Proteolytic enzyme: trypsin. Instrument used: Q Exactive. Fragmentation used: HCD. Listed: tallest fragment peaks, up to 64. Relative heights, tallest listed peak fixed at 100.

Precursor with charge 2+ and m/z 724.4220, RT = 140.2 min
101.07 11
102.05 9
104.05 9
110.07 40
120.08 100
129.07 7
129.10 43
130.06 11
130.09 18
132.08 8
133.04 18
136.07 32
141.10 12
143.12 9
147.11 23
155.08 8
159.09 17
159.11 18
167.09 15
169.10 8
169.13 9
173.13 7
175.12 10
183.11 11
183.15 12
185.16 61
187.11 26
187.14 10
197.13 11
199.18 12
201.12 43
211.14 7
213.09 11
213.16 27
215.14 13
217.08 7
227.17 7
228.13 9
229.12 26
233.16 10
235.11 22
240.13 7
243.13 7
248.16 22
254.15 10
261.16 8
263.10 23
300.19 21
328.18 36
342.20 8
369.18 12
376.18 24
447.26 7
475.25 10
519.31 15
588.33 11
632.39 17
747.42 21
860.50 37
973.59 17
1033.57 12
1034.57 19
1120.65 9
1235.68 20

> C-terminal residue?
It is lysine (K).

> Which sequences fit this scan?
VLDFLIDIGTITK (firm, 99%)

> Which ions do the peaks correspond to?
120.08,immonium F
129.10,y1-H2O
130.09,y1-NH3
147.11,y1
185.16,a2
187.14,internal TI-CO
197.13,internal TI-H2O
199.18,internal LI-CO
201.12,internal LD-CO
213.16,b2
215.14,internal TI
227.17,internal LI
229.12,internal LD
233.16,internal FL-CO
235.11,internal DF-CO
248.16,y2
261.16,internal FL
263.10,internal DF
300.19,a3
328.18,b3
342.20,internal LID
376.18,internal LDF
447.26,a4
475.25,b4
519.31,y5
588.33,b5
632.39,y6
747.42,y7
860.50,y8
973.59,y9
1120.65,y10
1235.68,y11

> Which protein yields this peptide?
Uridine 5'-monophosphate synthase (bma-umps-1, A0A0J9Y162), residues 181 to 193.